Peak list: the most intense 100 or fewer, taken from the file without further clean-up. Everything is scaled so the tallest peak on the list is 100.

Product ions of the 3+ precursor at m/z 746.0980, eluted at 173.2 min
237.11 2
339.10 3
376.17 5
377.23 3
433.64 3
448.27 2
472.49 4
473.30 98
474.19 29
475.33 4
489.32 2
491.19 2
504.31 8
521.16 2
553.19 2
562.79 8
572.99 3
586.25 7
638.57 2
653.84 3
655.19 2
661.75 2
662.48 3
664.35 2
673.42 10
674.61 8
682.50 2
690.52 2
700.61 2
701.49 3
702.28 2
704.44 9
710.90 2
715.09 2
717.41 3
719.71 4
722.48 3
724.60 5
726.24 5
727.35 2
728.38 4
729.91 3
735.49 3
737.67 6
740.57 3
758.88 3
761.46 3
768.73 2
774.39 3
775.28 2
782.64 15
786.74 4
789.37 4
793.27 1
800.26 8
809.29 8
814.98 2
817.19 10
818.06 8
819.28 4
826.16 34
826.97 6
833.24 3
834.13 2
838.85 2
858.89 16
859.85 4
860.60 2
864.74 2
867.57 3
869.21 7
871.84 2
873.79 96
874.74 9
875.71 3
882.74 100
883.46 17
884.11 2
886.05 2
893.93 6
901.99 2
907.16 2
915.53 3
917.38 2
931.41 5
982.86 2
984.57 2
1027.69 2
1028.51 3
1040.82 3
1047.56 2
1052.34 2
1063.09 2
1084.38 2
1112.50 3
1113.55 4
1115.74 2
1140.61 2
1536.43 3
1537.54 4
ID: ILHIDDYELPLQLSLPK(+229.16), almost certain
Modifications: a TMT 6/10/11-plex tag on K17
Formula: C102[13C]4H171N22[15N]O29
Error: +0.2 ppm
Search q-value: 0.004
Taxon: Homo sapiens
Precursor neutral mass: 2235.272 Da
Ion assignments:
376.17	y1+
473.30	y2+
474.19	y2+ 13C
562.79	y8++
586.25	y3+
673.42	y4+
782.64	b13++
817.19	b14-H2O++
826.16	b14++
873.79	b15-H2O++
882.74	b15++
1112.50	b9+

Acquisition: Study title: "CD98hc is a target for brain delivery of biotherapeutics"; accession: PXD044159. organism=Homo sapiens. Proteins were cut into peptides with trypsin. Acquired on Orbitrap Fusion with CID. Fragment masses are of low resolution, good to about 0.5 m/z.